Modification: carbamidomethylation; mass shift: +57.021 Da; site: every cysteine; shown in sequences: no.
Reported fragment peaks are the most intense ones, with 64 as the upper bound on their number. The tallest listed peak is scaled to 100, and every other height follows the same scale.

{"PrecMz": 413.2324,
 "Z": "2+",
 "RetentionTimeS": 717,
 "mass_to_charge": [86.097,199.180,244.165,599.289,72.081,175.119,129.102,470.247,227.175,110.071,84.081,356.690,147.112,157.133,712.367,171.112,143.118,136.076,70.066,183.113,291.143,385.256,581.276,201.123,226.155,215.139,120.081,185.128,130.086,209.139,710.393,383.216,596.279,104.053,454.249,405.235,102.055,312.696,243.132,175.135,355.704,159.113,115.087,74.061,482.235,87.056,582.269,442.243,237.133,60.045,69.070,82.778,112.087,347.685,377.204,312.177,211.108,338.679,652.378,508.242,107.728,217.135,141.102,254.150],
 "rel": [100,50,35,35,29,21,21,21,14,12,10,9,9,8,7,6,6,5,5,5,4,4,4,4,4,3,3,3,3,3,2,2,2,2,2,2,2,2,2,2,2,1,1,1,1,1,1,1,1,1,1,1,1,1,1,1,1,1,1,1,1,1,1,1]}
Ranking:
  LLEASHR [0.90]
Monoisotopic mass: 824.4505 Da; Error: -0.2 ppm; Explained intensity: 59%; Cleavages seen: 5 of 6; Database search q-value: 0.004; Protein's organism: Homo sapiens
Ion assignments: L/I immonium = 86.097 | a2 = 199.180 | y5 = 599.289 | y1 = 175.119 | y4 = 470.247 | b2 = 227.175 | H immonium = 110.071 | y6++ = 356.690 | y6 = 712.367 | y5-H2O++ = 291.143 | y5-H2O = 581.276 | int. LE-CO = 215.139 | E immonium = 102.055 | int. LE = 243.132 | y5-NH3 = 582.269 | S immonium = 60.045 | R-NH3 immonium = 112.087 | y6-H2O++ = 347.685 | y2 = 312.177

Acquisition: Digestion protease: trypsin.